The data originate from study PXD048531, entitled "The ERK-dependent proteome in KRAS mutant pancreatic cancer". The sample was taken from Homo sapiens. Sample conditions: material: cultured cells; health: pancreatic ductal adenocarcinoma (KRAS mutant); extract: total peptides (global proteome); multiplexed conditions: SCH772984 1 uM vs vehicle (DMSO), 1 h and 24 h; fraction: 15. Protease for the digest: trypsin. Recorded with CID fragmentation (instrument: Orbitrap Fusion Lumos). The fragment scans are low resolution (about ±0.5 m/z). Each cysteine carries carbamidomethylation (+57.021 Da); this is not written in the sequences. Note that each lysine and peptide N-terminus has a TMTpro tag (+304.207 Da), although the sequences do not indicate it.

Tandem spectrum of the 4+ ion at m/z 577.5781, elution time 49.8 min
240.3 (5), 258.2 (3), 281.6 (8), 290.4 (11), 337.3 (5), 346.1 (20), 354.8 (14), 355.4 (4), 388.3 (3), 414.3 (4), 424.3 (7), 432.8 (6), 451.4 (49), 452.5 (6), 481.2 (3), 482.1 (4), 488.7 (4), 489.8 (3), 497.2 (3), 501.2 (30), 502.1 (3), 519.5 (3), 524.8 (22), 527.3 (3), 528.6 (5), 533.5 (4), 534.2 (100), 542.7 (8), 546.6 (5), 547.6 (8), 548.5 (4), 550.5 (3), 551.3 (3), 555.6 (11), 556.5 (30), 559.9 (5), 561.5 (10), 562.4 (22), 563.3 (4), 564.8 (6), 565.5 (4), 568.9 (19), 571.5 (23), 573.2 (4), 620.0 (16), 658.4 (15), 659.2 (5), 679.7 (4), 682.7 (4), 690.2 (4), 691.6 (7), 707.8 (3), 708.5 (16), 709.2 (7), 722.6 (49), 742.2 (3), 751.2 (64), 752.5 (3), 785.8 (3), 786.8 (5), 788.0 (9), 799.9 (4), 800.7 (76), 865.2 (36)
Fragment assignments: b12(2+) = 800.7 | b11(2+) = 751.2 | y1 = 451.4 | b10(2+) = 722.6 | b13(2+) = 865.2 | y2-NH3 = 562.4 | y3 = 708.5 | b9(2+) = 658.4 | y3(2+) = 354.8 | y2(2+) = 290.4 | a2 or y2-H2O = 561.5 | y1 M+1 = 452.5 | y2-NH3 M+1 = 563.3
Top candidate: QREELGQGLQGVEQK
Est. probability: 99%
PTMs: only the fixed ones
Elemental formula: C86[13C]14H169N25[15N]4O32
Calculated mass: 2306.2840 Da
Mass error: -0.3 ppm
Share of listed intensity explained: 45%
Bond coverage: 6 of 14
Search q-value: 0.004
Organism: Homo sapiens
Residues whose order the peaks leave open: Q1-L9